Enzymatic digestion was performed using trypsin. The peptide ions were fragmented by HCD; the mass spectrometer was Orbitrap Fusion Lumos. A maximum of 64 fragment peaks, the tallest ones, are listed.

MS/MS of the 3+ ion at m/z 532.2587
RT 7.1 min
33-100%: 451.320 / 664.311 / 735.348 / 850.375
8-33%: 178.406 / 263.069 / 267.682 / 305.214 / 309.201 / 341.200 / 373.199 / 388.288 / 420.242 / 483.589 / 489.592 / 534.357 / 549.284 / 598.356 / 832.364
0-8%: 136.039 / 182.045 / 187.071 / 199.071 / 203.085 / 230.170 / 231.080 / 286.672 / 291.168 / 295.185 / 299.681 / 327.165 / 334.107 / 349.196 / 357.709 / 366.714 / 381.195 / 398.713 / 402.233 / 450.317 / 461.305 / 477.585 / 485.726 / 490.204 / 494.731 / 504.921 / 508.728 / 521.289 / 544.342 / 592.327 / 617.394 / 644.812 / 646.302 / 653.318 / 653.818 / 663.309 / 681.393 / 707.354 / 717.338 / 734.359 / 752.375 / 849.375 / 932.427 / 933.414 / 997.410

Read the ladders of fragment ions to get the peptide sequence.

The precursor ion at m/z 532.2587 carries charge 3+, so its neutral mass is 1593.754 Da.

Reading from the N-terminal end, the b series starts at a proton (1.007):
b1 420.242: +419.235 = D with the terminal +304.21
b2 549.284: +129.042 = E
b3 664.311: +115.027 = D
b4 735.348: +71.037 = A
b5 850.375: +115.027 = D
b6 997.410: +147.035 = M(+15.99)
The last b ion falls 579.34 short of MH+ minus water, which corresponds to a gap (could be K(+304.21) + M(+15.99), in either order)

Sequence with mass gaps: [TMTpro]-DEDADM[Oxidation][579.34].

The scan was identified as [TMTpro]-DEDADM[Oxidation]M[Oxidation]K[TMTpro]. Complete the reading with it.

M[Oxidation]K[TMTpro] accounts for the 579.34 gap (calc. 579.338).
The whole peptide comes to 1593.751 Da, against 1593.754 measured.

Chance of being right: 99%
Marked peaks:
187.071: internal DA
263.069: internal DM[Oxidation]
267.682: y2-CH4SO(2+)
291.168: y2-NH3(2+)
299.681: y2(2+)
305.214: whole tag
334.107: internal ADM[Oxidation]
341.200: y3-CH4SO(2+)
373.199: y3(2+)
420.242: b1
451.320: y1
521.289: a2
534.357: y2-CH4SO
549.284: b2
598.356: y2
646.302: b3-H2O
664.311: b3
681.393: y3-CH4SO
707.354: a4
717.338: b4-H2O
735.348: b4
832.364: b5-H2O
850.375: b5
933.414: b6-CH4SO
997.410: b6